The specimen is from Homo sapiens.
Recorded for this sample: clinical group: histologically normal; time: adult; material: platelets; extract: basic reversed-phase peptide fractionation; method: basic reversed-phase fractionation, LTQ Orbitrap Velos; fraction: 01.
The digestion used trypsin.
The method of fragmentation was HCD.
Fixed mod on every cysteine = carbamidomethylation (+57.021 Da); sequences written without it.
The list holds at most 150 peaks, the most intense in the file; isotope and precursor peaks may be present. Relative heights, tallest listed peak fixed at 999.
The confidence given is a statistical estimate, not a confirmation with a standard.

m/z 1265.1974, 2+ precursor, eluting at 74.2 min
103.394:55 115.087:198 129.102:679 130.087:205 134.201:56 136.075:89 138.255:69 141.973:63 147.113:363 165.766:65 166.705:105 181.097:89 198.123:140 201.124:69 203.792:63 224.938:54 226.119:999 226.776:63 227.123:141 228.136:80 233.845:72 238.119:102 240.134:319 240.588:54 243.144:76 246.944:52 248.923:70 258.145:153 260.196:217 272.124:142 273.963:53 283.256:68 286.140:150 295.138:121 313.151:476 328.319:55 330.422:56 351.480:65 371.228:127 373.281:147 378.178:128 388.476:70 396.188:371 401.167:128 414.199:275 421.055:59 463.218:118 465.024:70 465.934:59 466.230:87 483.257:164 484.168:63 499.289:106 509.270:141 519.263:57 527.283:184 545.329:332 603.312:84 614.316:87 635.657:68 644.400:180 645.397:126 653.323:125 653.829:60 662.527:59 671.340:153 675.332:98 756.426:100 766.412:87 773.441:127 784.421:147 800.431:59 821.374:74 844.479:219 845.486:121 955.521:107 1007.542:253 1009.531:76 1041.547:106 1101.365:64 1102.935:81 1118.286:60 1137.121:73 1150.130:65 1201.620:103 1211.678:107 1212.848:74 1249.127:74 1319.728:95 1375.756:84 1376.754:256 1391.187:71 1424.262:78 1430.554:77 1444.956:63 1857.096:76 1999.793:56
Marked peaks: 129.102 y1-H2O, 130.087 y1-NH3, 136.075 Y immonium, 147.113 y1, 240.134 b2-H2O, 258.145 b2, 260.196 y2, 272.124 internal VGD, 286.140 internal EVG, 295.138 internal PQS-H2O, 313.151 internal PQS, 371.228 internal ISGL, 373.281 y3, 401.167 internal EVGD, 414.199 internal PQST, 463.218 internal YAEV, 466.230 b4-NH3, 483.257 b4, 527.283 internal PQSTI, 545.329 y5, 614.316 internal PQSTIS, 644.400 y6, 645.397 y6 13C, 653.323 b6-H2O, 671.340 b6, 675.332 internal PTLYAE, 756.426 a7, 766.412 b7-H2O, 773.441 y7, 784.421 b7, 844.479 y8, 845.486 y8 13C, 1007.542 y9, 1375.756 y13
Best hit: EKPQSTISGLLGPTLYAEVGDIIK [99%]
Chemical formula: C114H189N27O37
Theoretical neutral mass: 2528.3738 Da
Intensity explained: 50%
From protein: Coagulation factor V (F5, P12259)
Residues: 76-99
Observed mass: 2528.380 Da